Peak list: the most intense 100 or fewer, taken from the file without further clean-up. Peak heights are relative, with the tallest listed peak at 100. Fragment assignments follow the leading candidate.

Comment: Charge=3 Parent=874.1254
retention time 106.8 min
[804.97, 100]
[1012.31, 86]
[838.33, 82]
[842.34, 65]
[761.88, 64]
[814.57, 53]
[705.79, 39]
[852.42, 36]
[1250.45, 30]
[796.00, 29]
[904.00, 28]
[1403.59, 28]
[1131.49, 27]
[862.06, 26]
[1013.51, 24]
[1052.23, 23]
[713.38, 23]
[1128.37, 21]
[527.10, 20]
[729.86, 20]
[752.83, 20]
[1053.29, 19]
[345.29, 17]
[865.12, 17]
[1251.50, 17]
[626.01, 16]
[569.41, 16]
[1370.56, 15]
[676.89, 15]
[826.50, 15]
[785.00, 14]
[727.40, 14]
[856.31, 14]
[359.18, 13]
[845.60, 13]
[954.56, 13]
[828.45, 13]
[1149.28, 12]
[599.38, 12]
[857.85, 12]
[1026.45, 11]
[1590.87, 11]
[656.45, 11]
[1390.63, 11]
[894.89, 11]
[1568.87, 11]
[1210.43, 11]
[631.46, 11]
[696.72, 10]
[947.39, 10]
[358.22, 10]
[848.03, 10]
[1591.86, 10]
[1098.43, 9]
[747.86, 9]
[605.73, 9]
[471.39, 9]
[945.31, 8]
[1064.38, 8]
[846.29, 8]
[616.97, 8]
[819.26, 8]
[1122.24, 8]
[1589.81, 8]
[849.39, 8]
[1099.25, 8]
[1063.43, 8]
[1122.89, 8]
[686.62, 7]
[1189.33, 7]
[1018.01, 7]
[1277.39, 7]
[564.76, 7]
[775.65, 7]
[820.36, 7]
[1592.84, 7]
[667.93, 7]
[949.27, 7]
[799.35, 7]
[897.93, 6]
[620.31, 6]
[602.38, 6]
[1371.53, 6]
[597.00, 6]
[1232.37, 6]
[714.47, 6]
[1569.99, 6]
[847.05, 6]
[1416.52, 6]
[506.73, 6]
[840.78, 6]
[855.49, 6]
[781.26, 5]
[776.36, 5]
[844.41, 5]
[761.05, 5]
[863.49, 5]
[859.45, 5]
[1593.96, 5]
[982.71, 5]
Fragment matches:
359.18: y3+ +PSR
713.38: y7+
826.50: y8+ +L
1052.23: y10+ +PE
1250.45: y12+ +PT
626.01: y12++
705.79: y13++ +C[Carbamidomethyl]
804.97: y15++ +PT
855.49: y16++ +T
904.00: y17++ +P
947.39: y18++ +S
358.22: b1+ +[TMT6plex]-Q
599.38: b3+ +LQ
727.40: b4+ +Q
814.57: b5+ +S
1012.31: b7+ +PT
1210.43: b9+ +PT
1370.56: b10+ +C[Carbamidomethyl]
785.00: b12++ +PT
897.93: b14++ +PE
954.56: b15++ +L
1026.45: b17++ +GS
1131.49: b19++ +PL
894.89: y17-H2O++
945.31: b15-H2O++
714.47: y7+ isotope
1053.29: y10+ isotope
1251.50: y12+ isotope
1371.53: b10+ isotope
Leading candidate: [TMT6plex]-QLQQSPTPTC[Carbamidomethyl]PTPELGSPLPSR
Confidence: near certain
Mods: a TMT 6/10/11-plex tag on the N-terminus and carbamidomethylation on C10 | Chemical formula: C110[13C]4H187N30[15N]O37S | Calculated mass: 2619.3529 Da | Intensity explained: 41% | Source protein: Codanin-1 (CDAN1, Q8IWY9) | Order not shown by the fragments: L2-Q3, P8-T9, P11-T12, P13-E14, G16-S17, P18-L19, P20-R22

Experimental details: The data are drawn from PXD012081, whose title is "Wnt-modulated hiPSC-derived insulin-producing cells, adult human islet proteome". Sample from Homo sapiens. Sample conditions: run type: fraction series; material: hiPSC-derived pancreatic endocrine cells and adult pancreatic islets (mixed in TMT pool); extract: basic pH reversed-phase peptide fraction. Proteolytic enzyme: trypsin. Note that the data were acquired on Orbitrap Fusion with CID fragmentation. MS2 resolution: low (0.5 m/z tolerance).